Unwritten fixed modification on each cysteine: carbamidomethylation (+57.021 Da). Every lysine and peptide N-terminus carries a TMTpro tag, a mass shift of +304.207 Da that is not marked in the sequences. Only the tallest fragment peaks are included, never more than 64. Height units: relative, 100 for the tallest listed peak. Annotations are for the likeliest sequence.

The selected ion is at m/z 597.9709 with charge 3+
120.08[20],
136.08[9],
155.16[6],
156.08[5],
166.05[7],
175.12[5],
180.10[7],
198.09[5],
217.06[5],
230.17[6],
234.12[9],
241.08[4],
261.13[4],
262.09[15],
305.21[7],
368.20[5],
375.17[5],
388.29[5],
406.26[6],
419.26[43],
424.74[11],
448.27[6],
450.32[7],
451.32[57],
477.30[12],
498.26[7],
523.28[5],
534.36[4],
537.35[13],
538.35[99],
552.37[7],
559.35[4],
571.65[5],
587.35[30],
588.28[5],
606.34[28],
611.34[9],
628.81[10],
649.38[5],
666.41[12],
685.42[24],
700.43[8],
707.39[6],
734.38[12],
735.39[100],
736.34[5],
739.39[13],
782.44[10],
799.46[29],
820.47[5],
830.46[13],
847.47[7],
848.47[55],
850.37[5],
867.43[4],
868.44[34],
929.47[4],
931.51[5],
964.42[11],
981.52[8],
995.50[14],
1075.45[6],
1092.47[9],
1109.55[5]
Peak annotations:
175.12,y1 +R
588.28,y4 +SYY
850.37,y6 +DF
964.42,y7 +N
1092.47,y8 +Q
419.26,b1 +N
587.35,b3 +PA
700.43,b4 +I
1075.45,y8-17
559.35,a3
120.08,F immonium
136.08,Y immonium
305.21,whole tag
Likeliest peptide: NPAIQNDFSYYR
ID confidence: firm
Modified residues: only the fixed ones
Chemical formula: C75[13C]7H119N19[15N]2O24
Error: -0.2 ppm
Intensity explained: 18%
Bond coverage: 7 of 11
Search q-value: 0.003

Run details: Derived from Mus musculus. Sample conditions: extract: streptavidin-enriched biotinylated proteins; fraction: fraction 5. Proteins were subjected to digestion with trypsin. Acquired with HCD fragmentation.